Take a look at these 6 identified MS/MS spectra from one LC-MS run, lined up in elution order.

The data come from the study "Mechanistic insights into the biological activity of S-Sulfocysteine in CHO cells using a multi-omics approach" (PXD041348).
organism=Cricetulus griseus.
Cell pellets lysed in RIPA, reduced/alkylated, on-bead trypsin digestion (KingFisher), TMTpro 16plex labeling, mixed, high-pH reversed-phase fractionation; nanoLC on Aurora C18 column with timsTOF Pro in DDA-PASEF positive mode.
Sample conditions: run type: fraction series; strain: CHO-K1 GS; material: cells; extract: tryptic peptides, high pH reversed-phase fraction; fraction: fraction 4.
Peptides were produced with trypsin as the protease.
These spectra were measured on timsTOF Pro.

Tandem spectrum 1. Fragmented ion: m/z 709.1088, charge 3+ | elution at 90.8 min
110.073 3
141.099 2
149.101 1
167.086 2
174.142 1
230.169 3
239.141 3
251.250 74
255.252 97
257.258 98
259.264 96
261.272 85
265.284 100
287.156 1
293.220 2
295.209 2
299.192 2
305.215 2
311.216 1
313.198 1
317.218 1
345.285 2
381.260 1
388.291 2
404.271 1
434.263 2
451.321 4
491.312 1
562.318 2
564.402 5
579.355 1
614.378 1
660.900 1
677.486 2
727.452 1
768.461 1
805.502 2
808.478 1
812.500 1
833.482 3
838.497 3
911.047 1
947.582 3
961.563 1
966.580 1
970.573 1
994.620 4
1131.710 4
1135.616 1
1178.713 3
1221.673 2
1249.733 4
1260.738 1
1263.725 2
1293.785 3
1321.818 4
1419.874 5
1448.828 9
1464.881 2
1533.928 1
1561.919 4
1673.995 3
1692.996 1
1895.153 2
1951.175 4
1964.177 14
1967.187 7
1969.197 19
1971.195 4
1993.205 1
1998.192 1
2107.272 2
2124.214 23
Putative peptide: [+304.2071]-EQK[+304.2071]PSAAQLLK[+304.2071]
How sure: probable
Formula: C77[13C]21H168N18[15N]6O26; Residues the ladder does not order: P4-S5
Peak annotations:
m/z 305.22: whole tag
m/z 434.26: b1
m/z 451.32: y1
m/z 562.32: b2
m/z 564.40: y2
m/z 660.90: b7^2
m/z 677.49: y3
m/z 994.62: b3
m/z 1131.71: y8
m/z 1178.71: b5
m/z 1249.73: b6
m/z 1448.83: b8
m/z 1533.93: a9
m/z 1561.92: b9

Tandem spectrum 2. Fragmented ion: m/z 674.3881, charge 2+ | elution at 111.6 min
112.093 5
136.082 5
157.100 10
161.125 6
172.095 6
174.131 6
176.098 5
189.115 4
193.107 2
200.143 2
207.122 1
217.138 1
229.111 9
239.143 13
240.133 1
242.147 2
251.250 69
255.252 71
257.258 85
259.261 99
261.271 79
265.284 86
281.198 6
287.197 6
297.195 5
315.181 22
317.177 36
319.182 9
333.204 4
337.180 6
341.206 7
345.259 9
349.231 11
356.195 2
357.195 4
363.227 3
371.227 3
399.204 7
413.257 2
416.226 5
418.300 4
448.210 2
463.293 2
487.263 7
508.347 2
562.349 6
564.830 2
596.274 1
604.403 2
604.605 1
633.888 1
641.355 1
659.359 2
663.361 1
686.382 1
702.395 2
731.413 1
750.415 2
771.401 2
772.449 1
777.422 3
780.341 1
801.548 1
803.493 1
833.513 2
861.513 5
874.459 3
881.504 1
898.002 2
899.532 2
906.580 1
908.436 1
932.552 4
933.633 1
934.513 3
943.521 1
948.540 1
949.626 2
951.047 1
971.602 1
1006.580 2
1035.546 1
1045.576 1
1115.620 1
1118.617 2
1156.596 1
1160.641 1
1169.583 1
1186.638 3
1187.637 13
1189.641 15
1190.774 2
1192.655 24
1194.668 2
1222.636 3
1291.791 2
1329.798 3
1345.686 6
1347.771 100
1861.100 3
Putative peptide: [+304.2071]-LGSLWAPSGR
How sure: probable
Formula: C55[13C]7H99N15[15N]2O16; Residues the ladder does not order: G2-S3, P7-R10
Peak annotations:
m/z 337.18: y6^2
m/z 399.20: y4-17
m/z 416.23: y4
m/z 418.30: b1
m/z 487.26: y5
m/z 562.35: b3
m/z 861.51: b5
m/z 932.55: b6
m/z 1347.77: precursor

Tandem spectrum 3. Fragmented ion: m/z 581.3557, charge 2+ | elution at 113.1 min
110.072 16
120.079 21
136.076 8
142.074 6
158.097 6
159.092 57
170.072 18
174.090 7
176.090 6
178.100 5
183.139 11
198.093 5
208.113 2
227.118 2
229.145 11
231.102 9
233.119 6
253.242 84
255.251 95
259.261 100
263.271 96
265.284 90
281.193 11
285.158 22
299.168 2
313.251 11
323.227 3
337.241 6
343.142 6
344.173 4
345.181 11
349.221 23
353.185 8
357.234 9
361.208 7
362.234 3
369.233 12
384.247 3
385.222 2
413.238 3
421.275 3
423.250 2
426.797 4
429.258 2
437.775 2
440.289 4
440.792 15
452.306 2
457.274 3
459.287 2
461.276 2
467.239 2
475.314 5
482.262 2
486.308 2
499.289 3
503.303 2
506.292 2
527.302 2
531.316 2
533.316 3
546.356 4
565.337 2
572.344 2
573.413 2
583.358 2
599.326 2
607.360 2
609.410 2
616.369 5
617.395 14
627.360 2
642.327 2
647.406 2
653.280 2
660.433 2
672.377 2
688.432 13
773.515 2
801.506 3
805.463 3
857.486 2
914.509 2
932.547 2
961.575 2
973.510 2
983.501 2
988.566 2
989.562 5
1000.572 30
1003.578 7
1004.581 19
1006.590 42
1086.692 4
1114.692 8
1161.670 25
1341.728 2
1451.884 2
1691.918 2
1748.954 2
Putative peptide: [+304.2071]-GLAAALWR
How sure: probable
Formula: C48[13C]7H89N13[15N]2O12; Residues the ladder does not order: W7-R8
Peak annotations:
m/z 159.09: Imm-W
m/z 344.17: y2-17
m/z 362.23: b1
m/z 475.31: b2
m/z 546.36: b3
m/z 572.34: precursor-18^2
m/z 599.33: y5-17
m/z 617.40: b4
m/z 660.43: a5
m/z 688.43: b5
m/z 773.52: a6
m/z 801.51: b6

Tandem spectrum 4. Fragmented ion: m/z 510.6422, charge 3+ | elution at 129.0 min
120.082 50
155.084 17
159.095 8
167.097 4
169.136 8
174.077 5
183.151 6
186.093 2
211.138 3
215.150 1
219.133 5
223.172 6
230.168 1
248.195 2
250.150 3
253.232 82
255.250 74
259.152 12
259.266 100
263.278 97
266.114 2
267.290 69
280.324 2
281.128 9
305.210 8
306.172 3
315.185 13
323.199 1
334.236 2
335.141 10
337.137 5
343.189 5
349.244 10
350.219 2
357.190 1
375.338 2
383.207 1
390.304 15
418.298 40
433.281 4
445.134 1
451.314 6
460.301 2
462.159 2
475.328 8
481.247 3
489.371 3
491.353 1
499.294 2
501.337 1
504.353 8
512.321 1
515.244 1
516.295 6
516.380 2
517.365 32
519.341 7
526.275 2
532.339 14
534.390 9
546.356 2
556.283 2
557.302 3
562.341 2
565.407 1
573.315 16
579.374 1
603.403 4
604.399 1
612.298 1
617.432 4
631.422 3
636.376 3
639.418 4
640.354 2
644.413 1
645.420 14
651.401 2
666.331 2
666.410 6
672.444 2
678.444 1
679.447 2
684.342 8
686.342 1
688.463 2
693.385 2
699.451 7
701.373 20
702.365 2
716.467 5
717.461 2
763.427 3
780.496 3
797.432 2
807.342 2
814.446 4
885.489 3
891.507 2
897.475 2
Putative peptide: [+304.2071]-LVQALQGPLMR
How sure: confident
Formula: C62[13C]7H121N17[15N]2O17S; Residues the ladder does not order: P8-R11
Peak annotations:
m/z 390.30: a1
m/z 418.30: b1
m/z 489.37: a2
m/z 516.30: y4
m/z 517.37: b2
m/z 556.28: y5-17
m/z 573.32: y5
m/z 617.43: a3
m/z 645.42: b3
m/z 684.34: y6-17
m/z 688.46: a4
m/z 701.37: y6
m/z 716.47: b4
m/z 797.43: y7-17
m/z 814.45: y7
m/z 885.49: y8

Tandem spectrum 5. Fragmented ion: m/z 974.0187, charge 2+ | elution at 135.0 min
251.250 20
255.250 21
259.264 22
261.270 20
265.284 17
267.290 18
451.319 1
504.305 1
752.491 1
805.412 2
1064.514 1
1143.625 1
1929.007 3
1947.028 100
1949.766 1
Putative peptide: [+304.2071]-QAWDQMMSTLK[+304.2071]
How sure: probable
Formula: C73[13C]14H141N17[15N]4O24S2; Residues the ladder does not order: Q1-A2, W3-D4, Q5-M6, S8-L10
Peak annotations:
m/z 451.32: y1
m/z 504.31: b2
m/z 752.49: y4
m/z 805.41: b4
m/z 1064.51: b6
m/z 1947.03: precursor

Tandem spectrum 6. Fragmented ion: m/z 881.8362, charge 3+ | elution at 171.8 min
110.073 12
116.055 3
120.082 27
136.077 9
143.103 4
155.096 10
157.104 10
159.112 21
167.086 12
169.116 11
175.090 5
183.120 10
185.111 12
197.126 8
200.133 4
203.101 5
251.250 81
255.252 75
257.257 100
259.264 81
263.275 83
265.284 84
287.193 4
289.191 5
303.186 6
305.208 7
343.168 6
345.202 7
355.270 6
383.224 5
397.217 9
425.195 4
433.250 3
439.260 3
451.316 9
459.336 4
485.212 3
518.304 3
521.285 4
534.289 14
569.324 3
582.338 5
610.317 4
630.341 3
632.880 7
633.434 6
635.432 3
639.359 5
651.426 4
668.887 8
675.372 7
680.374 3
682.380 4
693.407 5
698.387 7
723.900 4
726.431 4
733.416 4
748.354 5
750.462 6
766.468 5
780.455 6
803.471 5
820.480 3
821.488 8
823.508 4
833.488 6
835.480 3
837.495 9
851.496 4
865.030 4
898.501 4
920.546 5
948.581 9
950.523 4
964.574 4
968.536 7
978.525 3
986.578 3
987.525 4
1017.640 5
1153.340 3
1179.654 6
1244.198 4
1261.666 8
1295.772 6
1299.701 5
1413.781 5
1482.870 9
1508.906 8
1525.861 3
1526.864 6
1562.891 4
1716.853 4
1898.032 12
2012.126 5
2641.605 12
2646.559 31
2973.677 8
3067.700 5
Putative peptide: [+304.2071]-QLFSALTDPSVVIMADSLK[+304.2071]
How sure: probable
Formula: C107[13C]14H201N23[15N]4O35S; Residues the ladder does not order: Q1-S4, T7-V12, S17-L18
Peak annotations:
m/z 120.08: Imm-F
m/z 451.32: y1
m/z 582.34: y8-17^2
m/z 633.43: y3-18
m/z 651.43: y3
m/z 723.90: y11-17^2
m/z 766.47: y4
m/z 780.46: b4
m/z 820.48: y5-17
m/z 833.49: b5-18
m/z 837.50: y5
m/z 851.50: b5
m/z 950.52: y6-18
m/z 964.57: b6
m/z 968.54: y6
m/z 1562.89: b12